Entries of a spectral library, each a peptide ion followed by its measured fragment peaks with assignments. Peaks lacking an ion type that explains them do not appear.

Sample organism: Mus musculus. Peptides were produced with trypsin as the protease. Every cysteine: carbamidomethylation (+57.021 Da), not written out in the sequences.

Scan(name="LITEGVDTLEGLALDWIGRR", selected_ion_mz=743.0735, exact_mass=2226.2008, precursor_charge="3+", mz_array=np.array([102.055, 143.117, 159.091, 171.112, 175.120, 187.143, 197.129, 199.180, 203.102, 215.139, 227.175, 231.097, 288.118, 310.211, 328.224, 344.211, 371.215, 387.191, 439.253, 578.834, 643.355, 670.380, 687.406, 699.897, 737.397, 750.420, 785.410, 799.425, 802.436, 807.933, 857.466, 876.966, 877.468, 885.978, 941.492, 950.501, 969.520, 992.022, 1001.024, 1057.563, 1139.624, 1268.664]), intensity_array=np.array([0.031, 0.026, 0.048, 0.029, 0.104, 0.028, 0.034, 0.829, 0.112, 0.044, 0.307, 0.111, 0.084, 0.048, 0.053, 0.036, 0.021, 0.023, 0.020, 0.115, 0.042, 0.033, 0.223, 0.056, 0.024, 0.342, 0.036, 0.026, 0.021, 0.265, 0.092, 0.018, 0.025, 0.576, 0.069, 0.225, 0.042, 0.058, 1.000, 0.055, 0.030, 0.025]), label=["E immonium", "internal-GL-CO", "W immonium", "internal-GL", "y1", "internal-IT-CO", "internal-IT-H2O", "a2", "internal-TE-CO", "internal-IT", "b2", "internal-TE", "internal-TEG", "b3-H2O", "b3", "y5++", "y3-NH3", "internal-TEGV", "b4-H2O", "y10++", "y11++", "y5-NH3", "y5", "y12++", "precursor-NH3+++", "y13++", "y6-NH3", "y14-NH3++", "y6", "y14++", "y15++", "y16-H2O++", "y16-NH3++", "y16++", "y17-H2O++", "y17++", "y8-NH3", "y18-H2O++", "y18++", "y19++", "y10-NH3", "y11-NH3"])
How sure: 0.99